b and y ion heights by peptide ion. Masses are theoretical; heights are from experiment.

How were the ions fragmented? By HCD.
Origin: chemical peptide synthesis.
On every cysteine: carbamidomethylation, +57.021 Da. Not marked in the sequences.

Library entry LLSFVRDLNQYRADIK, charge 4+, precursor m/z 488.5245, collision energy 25
846.447 / 0.01 b14++
819.442 / 0.01 y13++
765.425 / 0.01 y6
745.907 / 0.01 y12++
675.364 / 0.01 b11++
613.336 / 0.38 y15+++
602.328 / 0.01 b15+++
575.641 / 1.00 y14+++
560.809 / 0.01 y9++
546.630 / 0.03 y13+++
497.607 / 0.01 y12+++
464.585 / 0.01 y11+++
314.207 / 0.01 b3
260.197 / 0.35 y2
227.175 / 0.10 b2
147.113 / 0.06 y1

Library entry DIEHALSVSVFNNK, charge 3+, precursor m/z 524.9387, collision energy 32
1078.589 / 0.01 y10
1007.552 / 0.01 y9
952.473 / 0.06 b9
894.468 / 0.04 y8
865.441 / 0.04 b8
807.436 / 0.04 y7
766.373 / 0.38 b7
708.367 / 0.70 y6
679.341 / 0.32 b6
672.849 / 0.01 y12++
621.336 / 0.29 y5
566.257 / 0.36 b5
522.267 / 1.00 y4
495.220 / 0.16 b4
476.740 / 0.03 b9++
433.224 / 0.02 b8++
404.222 / 0.01 y7++
383.690 / 0.04 b7++
375.199 / 0.23 y3
354.687 / 0.02 y6++
311.171 / 0.04 y5++
283.632 / 0.01 b5++
261.637 / 0.03 y4++
261.156 / 0.16 y2
248.114 / 0.01 b4++
229.118 / 0.05 b2
147.113 / 0.02 y1

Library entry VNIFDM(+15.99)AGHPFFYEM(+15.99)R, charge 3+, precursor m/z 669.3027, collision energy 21
1005.450 / 0.01 y7
1001.451 / 0.02 b9
953.916 / 0.16 y15++
896.895 / 0.73 y14++
840.353 / 1.00 y13++
766.818 / 0.41 y12++
761.329 / 0.02 y5
709.305 / 0.06 y11++
635.787 / 0.04 y10++
600.269 / 0.02 y9++
503.229 / 0.02 y7++
327.203 / 0.18 b3
214.119 / 0.51 b2

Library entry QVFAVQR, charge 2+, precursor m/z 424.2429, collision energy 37
719.420 / 0.08 y6
620.352 / 1.00 y5
473.283 / 0.75 y4
446.240 / 0.02 b4
402.246 / 0.46 y3
375.203 / 0.01 b3
310.679 / 0.01 y5++
303.178 / 0.26 y2
228.134 / 0.16 b2
175.119 / 0.47 y1

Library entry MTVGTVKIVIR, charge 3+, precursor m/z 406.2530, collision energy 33
984.656 / 0.03 y9
885.588 / 1.00 y8
828.567 / 0.13 y7
727.519 / 0.36 y6
628.450 / 0.95 y5
543.356 / 0.37 y10++
500.355 / 0.94 y4
492.832 / 0.50 y9++
443.298 / 0.77 y8++
414.787 / 0.11 y7++
387.271 / 0.51 y3
364.263 / 0.10 y6++
314.729 / 0.13 y5++
288.203 / 0.16 y2
233.095 / 0.15 b2
175.119 / 0.49 y1

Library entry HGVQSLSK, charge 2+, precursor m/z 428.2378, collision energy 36
718.409 / 0.28 y7
661.388 / 0.07 y6
622.331 / 0.09 b6
562.320 / 0.07 y5
509.247 / 0.78 b5
434.261 / 0.20 y4
422.215 / 0.56 b4
347.229 / 0.10 y3
294.156 / 0.62 b3
234.145 / 0.83 y2
211.611 / 0.08 b4++
195.088 / 1.00 b2
147.113 / 0.89 y1

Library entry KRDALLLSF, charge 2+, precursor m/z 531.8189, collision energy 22
934.536 / 0.02 y8
897.552 / 0.13 b8
810.520 / 0.91 b7
697.436 / 0.46 b6
663.408 / 0.02 y6
584.352 / 0.10 b5
479.286 / 0.04 y4
471.267 / 0.02 b4
449.279 / 1.00 b8++
405.763 / 0.70 b7++
400.230 / 0.04 b3
366.202 / 0.15 y3
349.221 / 0.09 b6++
292.679 / 0.01 b5++
285.203 / 0.02 b2
253.118 / 0.94 y2
166.086 / 0.23 y1

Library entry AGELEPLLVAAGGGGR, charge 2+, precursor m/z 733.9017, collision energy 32
1209.695 / 0.02 y13
1096.611 / 0.13 y12
967.568 / 1.00 y11
922.524 / 0.01 b9
870.516 / 0.04 y10
823.456 / 0.01 b8
757.432 / 0.11 y9
710.372 / 0.02 b7
644.347 / 0.18 y8
597.288 / 0.01 b6
548.809 / 0.01 y12++
545.279 / 0.19 y7
500.235 / 0.05 b5
484.288 / 0.05 y11++
474.242 / 0.08 y6
403.205 / 0.06 y5
371.193 / 0.09 b4
346.183 / 0.01 y4
289.162 / 0.01 y3
258.108 / 0.23 b3
232.140 / 0.01 y2
175.119 / 0.01 y1
129.066 / 0.06 b2

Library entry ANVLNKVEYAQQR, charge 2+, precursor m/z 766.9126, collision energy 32
1347.738 / 0.02 y11
1248.670 / 0.22 y10
1230.648 / 0.01 b11
1135.585 / 0.51 y9
1031.552 / 0.02 b9
1021.543 / 0.29 y8
893.448 / 0.71 y7
868.489 / 0.03 b8
794.379 / 0.65 y6
739.446 / 0.09 b7
731.394 / 0.04 y12++
679.857 / 0.01 b12++
674.373 / 0.07 y11++
665.337 / 0.34 y5
640.378 / 0.02 b6
624.838 / 0.10 y10++
615.828 / 0.01 b11++
568.296 / 0.07 y9++
512.283 / 0.06 b5
511.275 / 0.07 y8++
502.273 / 0.16 y4
431.236 / 0.07 y3
398.240 / 0.09 b4
303.178 / 0.06 y2
285.156 / 0.88 b3
186.087 / 1.00 b2
175.119 / 0.12 y1